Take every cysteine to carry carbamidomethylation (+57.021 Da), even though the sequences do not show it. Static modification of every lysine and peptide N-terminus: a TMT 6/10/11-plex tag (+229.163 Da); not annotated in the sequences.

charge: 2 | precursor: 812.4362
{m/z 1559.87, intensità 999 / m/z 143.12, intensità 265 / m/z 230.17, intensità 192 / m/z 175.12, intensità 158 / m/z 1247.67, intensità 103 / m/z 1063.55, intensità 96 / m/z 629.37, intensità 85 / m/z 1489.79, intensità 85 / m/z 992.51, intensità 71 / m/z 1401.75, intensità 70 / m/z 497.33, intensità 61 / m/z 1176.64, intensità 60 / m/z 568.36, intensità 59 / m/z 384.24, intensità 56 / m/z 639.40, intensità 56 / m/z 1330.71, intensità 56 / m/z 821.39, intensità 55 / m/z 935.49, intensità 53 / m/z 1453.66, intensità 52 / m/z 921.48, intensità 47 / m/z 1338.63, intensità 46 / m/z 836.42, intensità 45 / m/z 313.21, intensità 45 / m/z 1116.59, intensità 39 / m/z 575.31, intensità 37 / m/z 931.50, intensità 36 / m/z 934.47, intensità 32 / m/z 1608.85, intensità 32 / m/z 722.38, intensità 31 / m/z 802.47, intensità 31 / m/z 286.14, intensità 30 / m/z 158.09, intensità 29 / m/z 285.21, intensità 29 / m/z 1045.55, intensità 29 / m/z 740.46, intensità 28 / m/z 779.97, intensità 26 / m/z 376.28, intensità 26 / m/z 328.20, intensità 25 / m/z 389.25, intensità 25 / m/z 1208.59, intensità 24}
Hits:
1) M(ox)ALAAYEGGAVGIR | 0.99
Formula: C68[13C]4H119N18[15N]O21S
Theoretical neutral mass: 1622.8653 Da
Share of listed intensity explained: 37%
Cleavages seen: 7 of 13
Order not fixed by the main ion series: Y6-E7, G8-I13
Explained peaks: {"158.09": "y1-NH3", "175.12": "y1", "230.17": "tag ion", "328.20": "y3-NH3", "384.24": "b2-CH4SO", "497.33": "b3-CH4SO", "568.36": "b4-CH4SO", "629.37": "y7", "639.40": "b5-CH4SO", "802.47": "b6-CH4SO", "921.48": "y9", "931.50": "b7-CH4SO", "992.51": "y10", "1045.55": "y11-H2O", "1063.55": "y11", "1116.59": "b10-CH4SO", "1176.64": "y12", "1247.67": "y13"}

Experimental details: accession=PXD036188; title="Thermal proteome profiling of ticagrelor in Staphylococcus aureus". Source organism: Staphylococcus aureus. Sample details: tmt mix: ticagrelor doses and temperatures (2D thermal proteome profiling). Proteolytic enzyme: trypsin. The mass spectrometer used for acquisition was Q Exactive.